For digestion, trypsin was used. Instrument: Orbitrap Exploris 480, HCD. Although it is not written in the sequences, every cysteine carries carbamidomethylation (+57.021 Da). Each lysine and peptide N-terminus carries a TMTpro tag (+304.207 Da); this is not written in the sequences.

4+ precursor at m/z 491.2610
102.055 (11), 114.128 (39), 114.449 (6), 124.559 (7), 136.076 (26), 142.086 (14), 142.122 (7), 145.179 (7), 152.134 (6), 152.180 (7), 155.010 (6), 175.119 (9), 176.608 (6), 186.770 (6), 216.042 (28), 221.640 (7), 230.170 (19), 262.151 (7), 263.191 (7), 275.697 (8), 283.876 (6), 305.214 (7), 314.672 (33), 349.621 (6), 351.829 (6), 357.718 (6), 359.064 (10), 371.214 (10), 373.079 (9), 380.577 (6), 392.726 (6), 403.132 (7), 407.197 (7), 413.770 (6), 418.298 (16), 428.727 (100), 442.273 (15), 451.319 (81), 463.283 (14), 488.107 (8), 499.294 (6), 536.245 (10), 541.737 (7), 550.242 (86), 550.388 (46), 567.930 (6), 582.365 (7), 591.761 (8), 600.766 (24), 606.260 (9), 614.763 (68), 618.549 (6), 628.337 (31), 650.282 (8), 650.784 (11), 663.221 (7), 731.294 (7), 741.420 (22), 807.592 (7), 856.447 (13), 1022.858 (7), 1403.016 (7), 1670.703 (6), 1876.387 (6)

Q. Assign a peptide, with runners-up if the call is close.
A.
* HGEIDY[+79.9663]EAIVK: very strong, 99%

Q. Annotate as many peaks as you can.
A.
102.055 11 E immonium
114.128 39 ?
114.449 6 ?
124.559 7 ?
136.076 26 Y immonium
142.086 14 ?
142.122 7 ?
145.179 7 ?
152.134 6 ?
152.180 7 ?
155.010 6 ?
175.119 9 ?
176.608 6 ?
186.770 6 ?
216.042 28 Y(ph) immonium
221.640 7 b1++
230.170 19 ?
262.151 7 ?
263.191 7 ?
275.697 8 y2++
283.876 6 ?
305.214 7 whole tag
314.672 33 b3++
349.621 6 ?
351.829 6 ?
357.718 6 ?
359.064 10 DY[+79.9663] internal
371.214 10 b4++
373.079 9 Y[+79.9663]E internal
380.577 6 ?
392.726 6 ?
403.132 7 ?
407.197 7 ?
413.770 6 ?
418.298 16 ?
428.727 100 b5++
442.273 15 b1+
451.319 81 y1+
463.283 14 ?
488.107 8 DY[+79.9663]E internal
499.294 6 b2+
536.245 10 ?
541.737 7 ?
550.242 86 b6++
550.388 46 y2+
567.930 6 ?
582.365 7 ?
591.761 8 ?
600.766 24 ?
606.260 9 ?
614.763 68 b7++
618.549 6 ?
628.337 31 b3+
650.282 8 b8++
650.784 11 b8++ iso1
663.221 7 ?
731.294 7 ?
741.420 22 b4+
807.592 7 ?
856.447 13 b5+
1022.858 7 ?
1403.016 7 ?
1670.703 6 ?
1876.387 6 ?

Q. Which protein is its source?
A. 26S proteasome regulatory subunit 10B (PSMC6, P62333), residues 323 to 333.